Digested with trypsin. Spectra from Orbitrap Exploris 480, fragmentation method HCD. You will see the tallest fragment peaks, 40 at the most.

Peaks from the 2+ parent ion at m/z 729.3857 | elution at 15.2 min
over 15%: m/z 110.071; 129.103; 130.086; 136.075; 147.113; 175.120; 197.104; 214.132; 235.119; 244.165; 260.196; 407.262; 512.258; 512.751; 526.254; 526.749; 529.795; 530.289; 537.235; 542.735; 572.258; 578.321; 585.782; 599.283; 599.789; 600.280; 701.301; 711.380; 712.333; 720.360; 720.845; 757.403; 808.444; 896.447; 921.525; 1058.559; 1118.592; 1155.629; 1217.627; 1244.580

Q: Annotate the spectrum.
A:
ion	m/z
y1	147.113
y2	260.196
y3	407.262
y6	808.444
y7	921.525
y8	1058.559
y8²⁺	529.795
y9	1155.629
y9²⁺	578.321
b5	537.235
b9²⁺	526.254
b10²⁺	599.789
y1-H2O	129.103
y1-NH3	130.086
imm H	110.071
imm Y	136.075

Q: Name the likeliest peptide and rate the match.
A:
#1 TSNPHITHYFIK 0.99
Further peaks fit a co-eluting peptide: GRPFALDEHMER [z=2] - y1 175.120, b2 214.132, y4 572.258, y5 701.301, b7 757.403, y10 1244.580